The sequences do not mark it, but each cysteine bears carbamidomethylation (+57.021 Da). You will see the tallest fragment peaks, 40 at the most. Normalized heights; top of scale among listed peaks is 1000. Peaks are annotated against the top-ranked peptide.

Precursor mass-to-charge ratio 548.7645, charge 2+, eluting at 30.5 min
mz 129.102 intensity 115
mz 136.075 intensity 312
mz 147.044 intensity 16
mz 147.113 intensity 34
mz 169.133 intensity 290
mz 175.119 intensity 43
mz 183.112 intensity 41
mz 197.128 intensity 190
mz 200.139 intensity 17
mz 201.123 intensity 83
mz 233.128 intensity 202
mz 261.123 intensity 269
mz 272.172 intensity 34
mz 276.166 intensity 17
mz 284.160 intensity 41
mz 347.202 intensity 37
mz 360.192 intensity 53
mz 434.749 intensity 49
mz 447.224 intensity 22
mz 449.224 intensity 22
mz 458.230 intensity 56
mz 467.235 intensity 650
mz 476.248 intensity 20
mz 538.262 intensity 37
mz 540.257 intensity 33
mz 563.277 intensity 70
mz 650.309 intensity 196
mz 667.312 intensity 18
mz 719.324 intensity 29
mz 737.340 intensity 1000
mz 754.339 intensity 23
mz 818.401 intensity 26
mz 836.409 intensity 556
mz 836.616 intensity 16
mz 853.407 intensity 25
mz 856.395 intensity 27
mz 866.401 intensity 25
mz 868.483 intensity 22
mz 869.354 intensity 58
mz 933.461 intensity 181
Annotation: 175.119 (y1); 276.166 (y2); 347.202 (y3); 476.248 (y4); 563.277 (y5); 650.309 (y6); 737.340 (y7); 836.409 (y8); 933.461 (y9); 467.235 (y9 2+); 261.123 (b2); 360.192 (b3); 447.224 (b4); 458.230 (y4-H2O); 719.324 (y7-H2O); 818.401 (y8-H2O); 233.128 (a2); 540.257 (p-NH3 2+); 169.133 (internal PV-CO); 197.128 (internal PV); 284.160 (internal PVS); 136.075 (immonium Y)
Top candidate: YPVSSSEATR (0.99)
Mods: none; Calculated mass: 1095.5197 Da; Precursor error: -4.7 ppm; Explained intensity: 87%; Observed mass: 1095.514 Da

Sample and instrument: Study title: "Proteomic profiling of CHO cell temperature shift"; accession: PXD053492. The sample was sourced from Cricetulus griseus. Sample details: strain: CHO-K1 (monoclonal antibody producing); material: cells; medium: SFM-II; treatment: 37 °C (no shift). The digestion used trypsin. Spectra were acquired by HCD fragmentation; the instrument was Orbitrap Eclipse.